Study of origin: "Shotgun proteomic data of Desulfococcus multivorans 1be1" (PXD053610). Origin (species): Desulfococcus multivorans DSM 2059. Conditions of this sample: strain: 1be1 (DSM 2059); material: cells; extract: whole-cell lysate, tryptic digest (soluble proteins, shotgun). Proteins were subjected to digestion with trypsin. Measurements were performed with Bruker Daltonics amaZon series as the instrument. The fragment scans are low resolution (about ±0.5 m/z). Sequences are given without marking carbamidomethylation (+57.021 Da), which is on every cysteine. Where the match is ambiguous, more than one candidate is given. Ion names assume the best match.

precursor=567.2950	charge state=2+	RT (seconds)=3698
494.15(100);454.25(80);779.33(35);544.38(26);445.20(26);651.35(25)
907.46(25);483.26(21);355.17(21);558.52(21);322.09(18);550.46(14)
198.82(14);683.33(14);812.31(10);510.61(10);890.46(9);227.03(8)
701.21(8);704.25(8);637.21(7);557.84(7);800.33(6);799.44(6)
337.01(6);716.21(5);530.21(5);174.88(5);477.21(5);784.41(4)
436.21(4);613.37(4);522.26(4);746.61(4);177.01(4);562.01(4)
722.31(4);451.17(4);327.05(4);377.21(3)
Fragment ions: 322.09 (y2 +FR) | 451.17 (y3 +E) | 522.26 (y4 +A) | 651.35 (y5 +E) | 722.31 (y6 +A) | 779.33 (y7 +G) | 907.46 (y8 +Q) | 454.25 (y8++) | 510.61 (y9++ +I) | 227.03 (b2 +LI) | 355.17 (b3 +Q) | 483.26 (b5 +GA) | 683.33 (b7 +EA) | 812.31 (b8 +E) | 704.25 (y6-H2O) | 890.46 (y8-NH3) | 445.20 (y8-H2O++) | 337.01 (b3-H2O) | 784.41 (a8) | 558.52 (p-H2O++)
Proposed peptide: LIQGAEAEFR, 99%
Calculated monoisotopic mass: 1132.5877 Da; Order taken from the database: F9-R10